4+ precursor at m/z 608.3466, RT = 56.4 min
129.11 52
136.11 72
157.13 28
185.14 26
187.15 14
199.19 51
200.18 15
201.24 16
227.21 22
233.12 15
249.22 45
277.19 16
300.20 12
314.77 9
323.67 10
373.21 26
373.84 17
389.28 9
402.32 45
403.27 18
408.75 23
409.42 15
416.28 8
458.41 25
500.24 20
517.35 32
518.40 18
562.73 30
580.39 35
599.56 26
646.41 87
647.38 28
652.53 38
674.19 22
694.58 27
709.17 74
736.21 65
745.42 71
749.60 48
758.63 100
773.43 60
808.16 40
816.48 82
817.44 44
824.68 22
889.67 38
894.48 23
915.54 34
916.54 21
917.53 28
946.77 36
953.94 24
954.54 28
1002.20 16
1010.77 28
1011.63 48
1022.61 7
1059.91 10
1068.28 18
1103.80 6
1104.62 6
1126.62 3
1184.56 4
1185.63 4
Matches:
1) IAKESQFLKEELVVAVEDVRK	almost certain
Monoisotopic mass: 2429.3530 Da
Matched intensity: 55%
Protein: Catenin alpha-1 (Ctnna1, P26231)
Protein positions: 79-99
Protein's organism: Mus musculus
Precursor neutral mass: 2429.357 Da
Fragment ions:
y_1-H2O: 129.11
a_2 or b_3(2+): 157.13
b_2: 185.14
y_5(2+): 323.67
y_6(2+): 373.21
y_3: 402.32
y_7(2+): 408.75
y_8(2+): 458.41
y_4: 517.35
b_15(3+): 562.73
y_5: 646.41
y_5 isotope: 647.38
b_11(2+): 652.53
b_12(2+): 709.17
y_6: 745.42
y_19(3+) or b_13-H2O(2+): 749.60
b_13(2+): 758.63
y_20(3+): 773.43
b_14(2+): 808.16
y_7: 816.48
y_7 isotope: 817.44
y_8: 915.54
y_8 isotope: 916.54
b_8: 917.53
y_18(2+): 1059.91

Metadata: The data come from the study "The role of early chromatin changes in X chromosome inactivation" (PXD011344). The sample was obtained from Mus musculus. Sample conditions: strain: TX1072 female embryonic stem cell line or derived clone; material: embryonic stem cell nuclear extract; extract: anti-FLAG immunoprecipitation, on-bead digest. The protease used was trypsin. MS instrument: Orbitrap Fusion | fragmentation: HCD. Low-resolution MS/MS; allow 0.5 m/z on fragment masses.